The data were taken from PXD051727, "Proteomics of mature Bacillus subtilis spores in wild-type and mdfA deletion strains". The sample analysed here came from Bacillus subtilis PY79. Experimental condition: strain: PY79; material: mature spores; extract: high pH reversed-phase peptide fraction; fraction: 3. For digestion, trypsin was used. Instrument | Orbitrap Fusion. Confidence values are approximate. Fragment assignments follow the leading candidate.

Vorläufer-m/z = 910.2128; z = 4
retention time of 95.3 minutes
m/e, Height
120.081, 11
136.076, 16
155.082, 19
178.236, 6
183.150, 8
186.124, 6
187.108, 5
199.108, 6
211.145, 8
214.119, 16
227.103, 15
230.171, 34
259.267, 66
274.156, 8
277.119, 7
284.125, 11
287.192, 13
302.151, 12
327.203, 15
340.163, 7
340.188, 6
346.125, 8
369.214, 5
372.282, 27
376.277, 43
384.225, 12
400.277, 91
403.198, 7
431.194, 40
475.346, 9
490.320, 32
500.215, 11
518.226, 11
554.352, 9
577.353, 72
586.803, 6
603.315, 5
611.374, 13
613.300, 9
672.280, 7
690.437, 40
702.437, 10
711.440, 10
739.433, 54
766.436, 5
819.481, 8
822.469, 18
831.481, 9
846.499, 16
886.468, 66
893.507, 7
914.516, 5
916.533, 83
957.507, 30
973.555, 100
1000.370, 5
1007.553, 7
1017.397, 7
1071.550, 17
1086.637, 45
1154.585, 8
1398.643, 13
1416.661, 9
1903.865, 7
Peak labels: [(376.277, "y1 +K(tmt)"), (490.320, "y2 +N"), (577.353, "y3 +S"), (690.437, "y4 +L"), (819.481, "y5 +E"), (916.533, "y6 +P"), (973.555, "y7 +G"), (1086.637, "y8 +L"), (287.192, "b1 +(tmt)-G"), (400.277, "b2 +I"), (554.352, "b4 +PG"), (611.374, "b5 +G"), (739.433, "b6 +Q"), (886.468, "b7 +M(ox)"), (957.507, "b8 +A"), (1071.550, "b9 +N"), (1416.661, "b12 +TED"), (822.469, "b7-CH4SO"), (893.507, "b8-CH4SO"), (1007.553, "b9-CH4SO"), (1154.585, "b10-H2O"), (1903.865, "b16-H2O"), (372.282, "a2"), (711.440, "a6"), (155.082, "internal PG"), (183.150, "internal IP-CO"), (199.108, "internal PE-CO"), (211.145, "internal IP"), (227.103, "internal PE"), (277.119, "internal FE"), (284.125, "internal GPE"), (302.151, "internal PGF"), (340.163, "internal PGGQ"), (340.188, "internal PEL"), (346.125, "internal TED"), (431.194, "internal PGFE"), (518.226, "internal PGFES"), (120.081, "imm(F)"), (136.076, "imm(Y)"), (230.171, "tag ion")]
Rank 1: (tmt)-GIPGGQM(ox)ANTEDVENYPGFESILGPELSNK(tmt)
ID confidence: very likely, 90%
Chemical formula: C153[13C]8H251N37[15N]2O54S; Theoretical neutral mass: 3636.8023 Da; Precursor mass error: +5.4 ppm; Neutral mass: 3636.822 Da; Order taken from the database: P3-G4, T10-D12, V13-I22